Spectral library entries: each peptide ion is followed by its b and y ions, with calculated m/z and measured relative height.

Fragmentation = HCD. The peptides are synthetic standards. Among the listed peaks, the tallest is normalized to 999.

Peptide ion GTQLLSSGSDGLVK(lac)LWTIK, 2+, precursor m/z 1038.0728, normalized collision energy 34
147.1128	311	y1
159.0764	95	b2
260.1969	126	y2
287.1350	999	b3
361.2445	248	y3
400.2191	489	b4
513.3031	123	b5
547.3239	595	y4
600.3351	69	b6
660.4079	377	y5
860.5240	391	y6
959.5924	163	y7
1129.6980	205	y9
1244.7249	76	y10
1331.7570	77	y11
1388.7784	181	y12
1475.8104	217	y13
1562.8424	565	y14
1675.9265	100	y15

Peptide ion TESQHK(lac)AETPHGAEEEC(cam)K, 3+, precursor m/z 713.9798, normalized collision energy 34
147.1128	377	y1
231.0975	999	b2
318.1296	183	b3
583.2471	309	b5
659.8047	260	b11^2
688.3155	288	b12^2
783.3632	245	b6
788.3553	191	b14^2
852.8766	412	b15^2
854.4003	433	b7
917.3979	435	b16^2
983.4429	362	b8
1084.4906	247	b9

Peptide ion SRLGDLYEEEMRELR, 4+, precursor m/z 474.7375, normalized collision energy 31
175.1190	122	y1
207.6266	1	b4^2
244.1404	53	b2
287.1770	17	y4^2
288.2030	176	y2
321.6821	21	b6^2
352.6972	147	y5^2
357.2245	31	b3
403.2138	19	b7^2
414.2459	35	b4
417.2185	157	y6^2
418.8643	29	y9^3
456.5590	4	y10^3
467.7351	3	b8^2
481.7398	292	y7^2
529.2729	649	b5
546.2611	999	y8^2
573.3467	4	y4
627.7928	553	y9^2
642.3569	390	b6
684.3348	40	y10^2
704.3872	9	y5
741.8483	4	y11^2
770.3590	4	y12^2
805.4203	52	b7
934.4629	8	b8
962.4724	2	y7
1063.5055	2	b9

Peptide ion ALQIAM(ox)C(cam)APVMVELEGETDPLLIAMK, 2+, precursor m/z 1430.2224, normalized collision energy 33
147.1128	230	y1
185.1284	197	b2
278.1533	134	y2
313.1870	783	b3
349.1904	352	y3
426.2711	230	b4
462.2745	307	y4
497.3082	256	b5
575.3585	202	y5
644.3436	160	b6
785.4954	999	y7
1187.6340	214	y11
1316.6766	110	y12
1429.7607	97	y13
1558.8033	84	y14